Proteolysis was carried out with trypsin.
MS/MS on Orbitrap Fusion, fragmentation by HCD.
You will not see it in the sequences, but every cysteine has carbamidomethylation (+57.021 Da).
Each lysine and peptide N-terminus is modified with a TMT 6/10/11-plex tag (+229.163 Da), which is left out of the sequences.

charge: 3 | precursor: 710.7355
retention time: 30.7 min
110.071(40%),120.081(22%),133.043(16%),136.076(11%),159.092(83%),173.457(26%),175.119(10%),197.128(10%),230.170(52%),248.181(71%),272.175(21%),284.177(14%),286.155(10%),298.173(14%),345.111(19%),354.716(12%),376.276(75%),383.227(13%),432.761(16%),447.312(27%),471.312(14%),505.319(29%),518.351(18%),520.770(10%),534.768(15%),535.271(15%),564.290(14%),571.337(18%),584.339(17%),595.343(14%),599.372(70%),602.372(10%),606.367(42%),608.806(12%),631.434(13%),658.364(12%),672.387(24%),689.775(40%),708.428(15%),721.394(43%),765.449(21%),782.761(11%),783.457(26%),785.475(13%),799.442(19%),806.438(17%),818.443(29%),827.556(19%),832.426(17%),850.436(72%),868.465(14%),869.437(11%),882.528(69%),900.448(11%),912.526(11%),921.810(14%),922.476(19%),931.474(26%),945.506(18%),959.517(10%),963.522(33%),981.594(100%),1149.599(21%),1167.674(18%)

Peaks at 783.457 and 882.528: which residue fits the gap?
The step is 99.071; valine (V) has residue mass 99.068 and matches it.

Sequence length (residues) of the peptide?
A total of 14 residues.

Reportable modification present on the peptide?
Nope.

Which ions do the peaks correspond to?
  376.276 y1 +K
  505.319 y2 +E
  606.367 y3 +T
  721.394 y4 +D
  850.436 y5 +E
  963.522 y6 +I
  1149.599 y7 +W
  471.312 b2 +QL
  599.372 b3 +Q
  783.457 b5 +PS
  882.528 b6 +V
  981.594 b7 +V
  1167.674 b8 +W
  832.426 y5-18
  945.506 y6-18
  765.449 b5-18
  286.155 int. VW
  383.227 int. PSVV
  159.092 Imm-W
  230.170 whole tag

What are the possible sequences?
QLQPSVVWIEDTEK
Chance of being right: 99%
Alternatives: none

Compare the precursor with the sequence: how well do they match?
Referenced to the computed m/z of 710.7331, the error is +3.4 ppm.

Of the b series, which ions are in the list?
b2, b3, b5, b6, b7 and b8.

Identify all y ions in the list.
y1, y2, y3, y4, y5, y6 and y7.

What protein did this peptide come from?
Dynein regulatory complex protein 11 (IQCA1, Q86XH1), residues 627 to 640.